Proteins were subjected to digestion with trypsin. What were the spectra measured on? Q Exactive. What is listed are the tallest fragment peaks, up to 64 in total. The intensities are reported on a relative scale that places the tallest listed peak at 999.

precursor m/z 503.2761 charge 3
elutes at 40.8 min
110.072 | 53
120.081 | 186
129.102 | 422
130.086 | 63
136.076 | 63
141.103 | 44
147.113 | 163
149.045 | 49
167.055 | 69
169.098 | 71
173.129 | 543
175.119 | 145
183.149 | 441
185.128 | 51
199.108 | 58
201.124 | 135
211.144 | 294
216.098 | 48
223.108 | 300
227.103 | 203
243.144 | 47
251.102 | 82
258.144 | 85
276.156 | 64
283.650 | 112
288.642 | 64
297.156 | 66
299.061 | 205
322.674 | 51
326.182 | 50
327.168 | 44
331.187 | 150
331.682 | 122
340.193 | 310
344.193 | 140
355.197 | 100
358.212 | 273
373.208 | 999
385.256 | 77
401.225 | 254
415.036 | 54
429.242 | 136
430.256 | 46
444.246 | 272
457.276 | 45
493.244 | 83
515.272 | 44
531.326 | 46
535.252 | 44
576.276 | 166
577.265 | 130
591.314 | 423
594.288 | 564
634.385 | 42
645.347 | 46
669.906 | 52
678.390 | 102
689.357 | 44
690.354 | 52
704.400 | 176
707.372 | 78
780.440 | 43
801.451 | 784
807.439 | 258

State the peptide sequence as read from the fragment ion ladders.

The neutral mass calculated from the precursor m/z 503.2761 and charge 3+ is 1506.806 Da.

The y ladder begins at 19.018 (water plus a proton) and is read from the C-terminus:
y1 147.113: +128.095 = K
y2 276.156: +129.043 = E
y3 373.208: +97.052 = P
y4 444.246: +71.038 = A
y5 591.314: +147.068 = F
y6 704.400: +113.086 = L/I
y7 801.451: +97.051 = P
Spacing between the final y ion and MH+: 706.36 = a gap of unknown composition

The b ions, taken from the N-terminus, build up from a proton (1.007):
b2 251.102: +250.095 = a mass that would fit S + Y
b4 493.244: +242.142 = a mass that would fit E + L/I, or K + N
b5 594.288: +101.044 = T
b6 707.372: +113.084 = L/I

Reading, N- to C-terminus: [gap 250.095][gap 242.142]TLPLFAPEK (unresolved stretches are given as masses). Leu and Ile weigh the same, so both are written L.

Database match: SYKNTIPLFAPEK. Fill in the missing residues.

250.095 = SY (calculated 250.095)
242.142 = KN (calculated 242.138)
The peptide's calculated mass is 1506.808 Da.

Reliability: 0.99
Matched peaks: immonium F (120.081) | y1-H2O (129.102) | y1-NH3 (130.086) | immonium Y (136.076) | AP-CO internal (141.103) | y1 (147.113) | AP internal (169.098) | IP-CO internal (183.149) | PE-CO internal (199.108) | IP internal (211.144) | NT internal (216.098) | a2 (223.108) | PE internal (227.103) | KN internal (243.144) | b2 (251.102) | y2-H2O (258.144) | y2 (276.156) | b5-H2O++ (288.642) | y6-NH3++ (344.193) | y3-H2O (355.197) | PLF internal (358.212) | y3 (373.208) | y7++ (401.225) | y4 (444.246) | KNTI internal (457.276) | b4 (493.244) | b5-H2O (576.276) | b5-NH3 (577.265) | y5 (591.314) | b5 (594.288) | b6-H2O (689.357) | y6 (704.400) | b6 (707.372) | y7 (801.451)